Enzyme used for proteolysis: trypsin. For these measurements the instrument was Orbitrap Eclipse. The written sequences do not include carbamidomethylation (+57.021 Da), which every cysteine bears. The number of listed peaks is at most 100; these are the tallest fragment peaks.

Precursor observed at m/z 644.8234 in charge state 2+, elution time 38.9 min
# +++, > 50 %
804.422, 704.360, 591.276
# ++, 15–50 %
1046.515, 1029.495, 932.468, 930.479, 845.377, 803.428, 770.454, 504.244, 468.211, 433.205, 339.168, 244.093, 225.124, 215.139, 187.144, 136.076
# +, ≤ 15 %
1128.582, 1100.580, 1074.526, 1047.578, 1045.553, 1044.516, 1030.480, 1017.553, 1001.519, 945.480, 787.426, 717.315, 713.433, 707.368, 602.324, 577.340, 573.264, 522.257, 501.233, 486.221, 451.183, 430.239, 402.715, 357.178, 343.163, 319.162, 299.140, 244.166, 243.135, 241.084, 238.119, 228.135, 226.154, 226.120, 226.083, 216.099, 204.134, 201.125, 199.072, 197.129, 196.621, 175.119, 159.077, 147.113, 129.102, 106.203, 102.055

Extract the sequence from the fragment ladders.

Charge 2+ and m/z 644.8234 put the neutral mass of the precursor at 1287.632 Da.

y series | from C-terminus | start H2O + H+ (19.018):
y1 147.113: +128.095 = K
y2 204.134: +57.021 = G
y3 319.162: +115.028 = D
y4 433.205: +114.043 = N
y5 504.244: +71.039 = A
y6 591.276: +87.032 = S
y7 704.360: +113.084 = L/I
y8 803.428: +99.068 = V
y9 932.468: +129.040 = E
y10 1046.515: +114.047 = N
Difference between MH+ and the last y ion: 242.12 = a gap that could be E + L/I, or K + N

Beginning at a proton (1.007), read the b ions from the N-terminus:
b2 243.135: +242.128 = a gap that could be E + L/I, or K + N
b3 357.178: +114.043 = N
b4 486.221: +129.043 = E

Together the steps give [242.128 Da]NEVLSANDGK, with each open stretch written as its mass. L stands for leucine or isoleucine, which have the same mass.

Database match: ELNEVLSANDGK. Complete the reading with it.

242.128 Da is EL, whose residues add up to 242.127.
Whole peptide: calculated 1287.631 Da, measured 1287.632.

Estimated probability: 0.99
Assignments: 147.113: y1 | 204.134: y2 | 319.162: y3 | 433.205: y4 | 504.244: y5 | 591.276: y6 | 704.360: y7 | 803.428: y8 | 932.468: y9 | 1046.515: y10 | 243.135: b2 | 357.178: b3 | 486.221: b4 | 129.102: y1-H2O | 573.264: y6-H2O | 1029.495: y10-NH3 | 225.124: b2-H2O | 339.168: b3-H2O | 468.211: b4-H2O | 102.055: a1 | 215.139: a2 | 159.077: internal SA | 201.125: internal LS | 216.099: internal NE-CO | 226.083: internal NE-H2O | 228.135: internal LN | 244.093: internal NE | 343.163: internal NEV